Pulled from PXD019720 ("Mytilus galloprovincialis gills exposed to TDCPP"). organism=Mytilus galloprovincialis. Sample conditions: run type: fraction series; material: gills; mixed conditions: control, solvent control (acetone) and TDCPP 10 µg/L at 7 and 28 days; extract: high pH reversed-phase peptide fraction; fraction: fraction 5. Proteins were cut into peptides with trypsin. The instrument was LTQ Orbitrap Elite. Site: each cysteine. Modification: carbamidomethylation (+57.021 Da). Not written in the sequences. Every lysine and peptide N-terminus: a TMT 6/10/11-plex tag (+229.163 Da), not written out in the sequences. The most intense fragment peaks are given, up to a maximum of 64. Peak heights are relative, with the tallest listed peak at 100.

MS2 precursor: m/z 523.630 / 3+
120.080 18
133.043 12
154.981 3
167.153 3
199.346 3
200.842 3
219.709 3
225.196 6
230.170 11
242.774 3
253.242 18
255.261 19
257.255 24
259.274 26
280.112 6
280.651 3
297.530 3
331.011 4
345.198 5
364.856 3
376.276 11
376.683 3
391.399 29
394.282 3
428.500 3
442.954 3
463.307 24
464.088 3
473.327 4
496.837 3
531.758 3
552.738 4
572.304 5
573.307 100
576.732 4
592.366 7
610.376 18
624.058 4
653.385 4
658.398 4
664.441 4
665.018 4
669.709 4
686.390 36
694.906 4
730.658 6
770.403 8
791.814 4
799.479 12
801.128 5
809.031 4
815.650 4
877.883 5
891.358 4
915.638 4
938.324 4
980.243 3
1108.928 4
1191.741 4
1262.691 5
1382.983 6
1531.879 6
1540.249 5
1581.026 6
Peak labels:
376.276  y1 +K
463.307  y2 +S
610.376  y3 +F
770.403  y4 +C
345.198  b1 +D
573.307  b3 +ID
686.390  b4 +L
799.479  b5 +L
592.366  y3-H2O
658.398  a4
120.080  imm(F)
133.043  imm(C(cam))
230.170  intact tag
Matches:
* DIDLLCFSK (high)
Modified residues: only the fixed ones | Molecular formula: C65[13C]8H119N13[15N]2O20S | Calculated mass: 1567.8686 Da | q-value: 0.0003 | Protein match: Death domain-containing protein (AM593_10463, A0A3R5Q5S8) | Residues: 125-133 | Taxon: Mytilus galloprovincialis | Measured neutral mass: 1567.868 Da | Order not fixed by the main ion series: I2-D3